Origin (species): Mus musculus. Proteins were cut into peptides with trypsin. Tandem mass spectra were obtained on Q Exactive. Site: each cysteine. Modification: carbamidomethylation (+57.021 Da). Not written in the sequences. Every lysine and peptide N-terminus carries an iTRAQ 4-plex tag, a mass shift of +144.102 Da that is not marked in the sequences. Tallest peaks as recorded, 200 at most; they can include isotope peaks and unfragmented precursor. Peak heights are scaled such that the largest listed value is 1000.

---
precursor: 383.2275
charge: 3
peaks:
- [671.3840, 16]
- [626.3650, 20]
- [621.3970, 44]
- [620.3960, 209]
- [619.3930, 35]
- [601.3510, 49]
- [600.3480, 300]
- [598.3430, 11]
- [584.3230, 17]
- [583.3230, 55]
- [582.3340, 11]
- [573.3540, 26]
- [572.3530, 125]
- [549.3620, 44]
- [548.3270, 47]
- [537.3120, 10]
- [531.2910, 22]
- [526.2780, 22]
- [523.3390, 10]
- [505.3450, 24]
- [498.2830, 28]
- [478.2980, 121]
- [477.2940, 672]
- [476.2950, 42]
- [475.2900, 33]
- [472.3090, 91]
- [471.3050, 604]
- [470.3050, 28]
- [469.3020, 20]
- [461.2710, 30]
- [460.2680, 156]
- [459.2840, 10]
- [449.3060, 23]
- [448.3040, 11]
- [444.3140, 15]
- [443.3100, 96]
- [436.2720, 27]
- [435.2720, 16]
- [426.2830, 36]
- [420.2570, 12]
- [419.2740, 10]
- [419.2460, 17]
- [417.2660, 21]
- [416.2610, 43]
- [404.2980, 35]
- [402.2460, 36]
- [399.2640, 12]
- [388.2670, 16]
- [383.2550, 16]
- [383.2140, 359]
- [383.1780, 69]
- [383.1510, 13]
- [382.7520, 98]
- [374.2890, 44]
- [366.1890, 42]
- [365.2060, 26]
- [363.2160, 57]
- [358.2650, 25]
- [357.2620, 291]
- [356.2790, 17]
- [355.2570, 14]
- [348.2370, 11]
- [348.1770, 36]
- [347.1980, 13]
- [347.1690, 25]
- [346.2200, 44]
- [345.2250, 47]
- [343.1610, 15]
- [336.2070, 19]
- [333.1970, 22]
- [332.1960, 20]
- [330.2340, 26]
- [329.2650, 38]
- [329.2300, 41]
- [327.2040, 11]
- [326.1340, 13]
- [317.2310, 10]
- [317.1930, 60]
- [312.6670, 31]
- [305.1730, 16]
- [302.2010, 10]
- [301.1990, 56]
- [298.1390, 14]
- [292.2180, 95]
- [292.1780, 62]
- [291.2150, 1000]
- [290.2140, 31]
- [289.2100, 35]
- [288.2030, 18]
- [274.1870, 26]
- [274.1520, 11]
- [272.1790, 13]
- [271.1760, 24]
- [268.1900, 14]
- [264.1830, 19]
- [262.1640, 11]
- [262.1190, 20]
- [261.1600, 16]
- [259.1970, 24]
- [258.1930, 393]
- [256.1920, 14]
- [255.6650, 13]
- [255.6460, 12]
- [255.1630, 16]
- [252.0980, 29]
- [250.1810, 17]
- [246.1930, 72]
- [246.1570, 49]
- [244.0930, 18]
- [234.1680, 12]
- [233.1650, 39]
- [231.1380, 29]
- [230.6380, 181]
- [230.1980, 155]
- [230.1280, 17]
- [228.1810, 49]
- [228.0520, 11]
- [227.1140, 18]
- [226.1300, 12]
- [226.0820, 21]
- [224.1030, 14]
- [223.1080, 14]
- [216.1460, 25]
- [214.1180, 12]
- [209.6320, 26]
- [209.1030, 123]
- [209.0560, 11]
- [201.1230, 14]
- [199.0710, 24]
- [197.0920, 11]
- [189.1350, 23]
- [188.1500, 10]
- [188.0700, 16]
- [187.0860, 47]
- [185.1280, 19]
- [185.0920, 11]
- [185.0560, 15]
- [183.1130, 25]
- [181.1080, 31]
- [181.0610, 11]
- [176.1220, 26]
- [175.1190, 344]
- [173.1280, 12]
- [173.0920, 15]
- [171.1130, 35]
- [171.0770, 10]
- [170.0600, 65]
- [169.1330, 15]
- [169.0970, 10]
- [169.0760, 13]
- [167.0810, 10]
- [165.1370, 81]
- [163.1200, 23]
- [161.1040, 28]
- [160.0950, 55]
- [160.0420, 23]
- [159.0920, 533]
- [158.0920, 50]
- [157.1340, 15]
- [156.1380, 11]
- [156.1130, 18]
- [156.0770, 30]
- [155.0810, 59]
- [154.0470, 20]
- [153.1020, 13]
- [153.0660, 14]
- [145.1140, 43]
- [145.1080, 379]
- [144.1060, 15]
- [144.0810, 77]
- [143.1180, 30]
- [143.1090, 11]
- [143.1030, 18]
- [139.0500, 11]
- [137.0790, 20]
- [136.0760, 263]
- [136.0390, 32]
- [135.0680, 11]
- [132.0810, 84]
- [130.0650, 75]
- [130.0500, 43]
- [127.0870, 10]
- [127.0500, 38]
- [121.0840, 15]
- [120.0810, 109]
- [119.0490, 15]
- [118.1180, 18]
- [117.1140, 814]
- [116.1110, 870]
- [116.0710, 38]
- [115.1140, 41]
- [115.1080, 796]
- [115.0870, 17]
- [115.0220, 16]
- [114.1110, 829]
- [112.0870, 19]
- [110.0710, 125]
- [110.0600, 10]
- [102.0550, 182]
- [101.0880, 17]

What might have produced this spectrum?
LVNEAWK - 0.95

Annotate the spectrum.
y1 291.22
tag reporter 116.11
tag reporter 114.11
tag reporter 117.11
tag reporter 115.11
y2 477.29
b3 471.31
immonium W 159.09
b1 258.19
intact tag 145.11
b4 600.35
b2 357.26
immonium E 102.06
y2-NH3^2 230.64
y2-NH3 460.27
a1 230.20
a4 572.35
y2 13C 478.30
a3 443.31
y1 13C 292.22
b3 13C 472.31
immonium W 13C 160.10
b4-NH3 583.32
b4 13C 601.35
y3 548.33
tag reporter 115.11
a2 329.27
y2-NH3 13C 461.27
y2-NH3^2 13C 231.14
y1-NH3 274.19
a4 13C 573.35
b2 13C 358.27
b1 13C 259.20
internal NE-H2O 226.08
internal NE 244.09
tag reporter 13C 118.12
b4-NH3 13C 584.32
b5 671.38
internal VNE 343.16
a3 13C 444.31
internal VN 214.12
b4-H2O 582.33
y2-H2O 459.28

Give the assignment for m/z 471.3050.
The peak at m/z 471.3050 belongs to b3, i.e. the first 3 residues (LVN), charge 1+.

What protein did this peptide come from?
Transcription factor A, mitochondrial (Tfam, P40630), residues 183 to 189.

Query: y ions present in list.
y1, y2 and y3.

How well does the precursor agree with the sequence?
The theoretical m/z is 383.2286, which gives an error of -3.0 ppm.